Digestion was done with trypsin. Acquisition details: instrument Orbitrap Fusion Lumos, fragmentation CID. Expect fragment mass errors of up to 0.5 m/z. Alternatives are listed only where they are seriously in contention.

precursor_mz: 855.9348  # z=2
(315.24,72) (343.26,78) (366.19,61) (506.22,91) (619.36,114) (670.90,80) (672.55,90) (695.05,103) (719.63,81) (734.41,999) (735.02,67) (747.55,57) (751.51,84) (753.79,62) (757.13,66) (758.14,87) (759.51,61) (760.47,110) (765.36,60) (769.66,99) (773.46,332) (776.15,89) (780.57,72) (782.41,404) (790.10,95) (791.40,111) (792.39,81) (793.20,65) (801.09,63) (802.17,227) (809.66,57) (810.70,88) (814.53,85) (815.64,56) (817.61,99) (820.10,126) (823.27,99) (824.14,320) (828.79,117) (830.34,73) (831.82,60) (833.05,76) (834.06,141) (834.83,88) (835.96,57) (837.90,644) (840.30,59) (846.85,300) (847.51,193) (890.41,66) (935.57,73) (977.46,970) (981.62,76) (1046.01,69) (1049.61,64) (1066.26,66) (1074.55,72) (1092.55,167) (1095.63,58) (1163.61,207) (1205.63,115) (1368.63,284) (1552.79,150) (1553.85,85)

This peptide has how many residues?
It has 12 residues.

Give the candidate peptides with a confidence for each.
[TMT6plex]-IYIDSNNNPERF (prob. 0.99)

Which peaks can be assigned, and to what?
m/z 315.24: a1
m/z 343.26: b1
m/z 506.22: b2
m/z 619.36: b3
m/z 734.41: b4
m/z 773.46: b11^2
m/z 846.85: parent-H2O^2
m/z 890.41: y7
m/z 935.57: b6
m/z 977.46: y8
m/z 1049.61: b7
m/z 1074.55: y9-H2O
m/z 1092.55: y9
m/z 1163.61: b8
m/z 1205.63: y10
m/z 1368.63: y11